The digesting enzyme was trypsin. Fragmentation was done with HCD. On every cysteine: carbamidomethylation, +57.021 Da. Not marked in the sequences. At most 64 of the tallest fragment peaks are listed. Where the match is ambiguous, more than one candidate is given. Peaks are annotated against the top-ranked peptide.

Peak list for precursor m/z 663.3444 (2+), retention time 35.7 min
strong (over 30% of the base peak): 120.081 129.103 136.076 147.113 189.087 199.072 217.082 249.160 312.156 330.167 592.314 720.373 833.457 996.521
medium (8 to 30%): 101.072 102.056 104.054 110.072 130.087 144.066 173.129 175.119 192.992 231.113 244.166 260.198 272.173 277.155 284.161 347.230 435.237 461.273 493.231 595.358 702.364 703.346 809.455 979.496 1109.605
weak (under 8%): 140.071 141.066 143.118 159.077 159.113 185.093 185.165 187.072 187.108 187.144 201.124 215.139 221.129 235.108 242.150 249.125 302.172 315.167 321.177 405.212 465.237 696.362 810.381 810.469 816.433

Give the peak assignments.
imm Q = 101.072, imm M = 104.054, y1-H2O = 129.103, y1-NH3 = 130.087, imm Y = 136.076, y1 = 147.113, internal SL-CO = 173.129, internal TL-CO = 187.144, a2 = 189.087, b2-H2O = 199.072, internal SL = 201.124, internal TL = 215.139, b2 = 217.082, internal LQ = 242.150, internal LY-CO = 249.160, y2 = 260.198, internal LY = 277.155, a3 = 302.172, b3-H2O = 312.156, internal NSL = 315.167, b3 = 330.167, y3 = 347.230, internal YLQ = 405.212, y4 = 461.273, a4 = 465.237, b4 = 493.231, y5 = 592.314, y6-H2O = 702.364, y6-NH3 = 703.346, y6 = 720.373, y7-NH3 = 816.433, y7 = 833.457, y8-NH3 = 979.496, y8 = 996.521, y9 = 1109.605

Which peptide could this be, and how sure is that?
N[+0.9840]TLYLQMNSLK (confidence 0.99)